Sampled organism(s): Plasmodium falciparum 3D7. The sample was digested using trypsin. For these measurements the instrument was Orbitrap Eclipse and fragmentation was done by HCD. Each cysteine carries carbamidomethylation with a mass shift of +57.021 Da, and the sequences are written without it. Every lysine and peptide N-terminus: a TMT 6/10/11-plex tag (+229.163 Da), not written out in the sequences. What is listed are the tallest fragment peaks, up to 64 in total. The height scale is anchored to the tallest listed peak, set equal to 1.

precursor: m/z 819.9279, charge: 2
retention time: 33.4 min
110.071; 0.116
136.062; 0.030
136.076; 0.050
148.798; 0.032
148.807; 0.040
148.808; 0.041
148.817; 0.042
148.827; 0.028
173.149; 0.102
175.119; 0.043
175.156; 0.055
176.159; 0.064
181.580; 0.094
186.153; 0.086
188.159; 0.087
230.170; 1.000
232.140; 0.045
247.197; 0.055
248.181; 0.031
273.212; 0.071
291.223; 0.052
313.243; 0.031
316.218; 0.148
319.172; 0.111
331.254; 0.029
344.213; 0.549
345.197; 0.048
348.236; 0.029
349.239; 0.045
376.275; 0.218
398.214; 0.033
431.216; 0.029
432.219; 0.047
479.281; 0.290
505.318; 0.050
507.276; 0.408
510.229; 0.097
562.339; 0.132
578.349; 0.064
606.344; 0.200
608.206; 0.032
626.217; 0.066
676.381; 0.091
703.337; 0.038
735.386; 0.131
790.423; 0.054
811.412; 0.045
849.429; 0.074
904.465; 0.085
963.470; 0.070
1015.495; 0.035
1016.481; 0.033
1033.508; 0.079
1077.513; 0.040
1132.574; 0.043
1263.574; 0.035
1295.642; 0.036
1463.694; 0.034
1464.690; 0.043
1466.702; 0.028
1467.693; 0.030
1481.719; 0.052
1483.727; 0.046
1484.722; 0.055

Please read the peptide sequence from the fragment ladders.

The uncharged mass of the precursor at m/z 819.9279 (2+) is 1637.841 Da.

y ions: C-terminus first, starting mass water plus a proton (19.018):
y1 376.275: +357.257 = K(+229.16)
y2 505.318: +129.043 = E
y3 562.339: +57.021 = G
y4 676.381: +114.042 = N
y5 790.423: +114.042 = N
y6 904.465: +114.042 = N
y7 1033.508: +129.043 = E
y8 1132.574: +99.066 = V
y9 1295.642: +163.068 = Y
Between the last y ion and the whole peptide (MH+): 343.21 = N with the terminal +229.16

We read the b series from the N-terminus, starting from a proton (1.007):
b1 344.213: +343.206 = N with the terminal +229.16
b2 507.276: +163.063 = Y
b3 606.344: +99.068 = V
b4 735.386: +129.042 = E
b5 849.429: +114.043 = N
b6 963.470: +114.041 = N
b7 1077.513: +114.043 = N
b? 1263.574: +186.061 = perhaps W, or A + D, or E + G (order unknown)
MH+ minus water minus the last b ion: 357.26 = K(+229.16)

Sequence matched: NYVENNNGEK (theoretical mass 1637.841 Da).

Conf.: 0.99
Annotated peaks:
y1 +K 376.275
y2 +E 505.318
y3 +G 562.339
y4 +N 676.381
y5 +N 790.423
y6 +N 904.465
y7 +E 1033.508
y8 +V 1132.574
y9 +Y 1295.642
b1 +N 344.213
b2 +Y 507.276
b3 +V 606.344
b4 +E 735.386
b5 +N 849.429
b6 +N 963.470
b7 +N 1077.513
b9 +GE 1263.574
y7-H2O 1015.495
y7-NH3 1016.481
a1 316.218
a2 479.281
a3 578.349
precursor-NH3++ 811.412
imm. Y 136.076
cleaved tag 230.170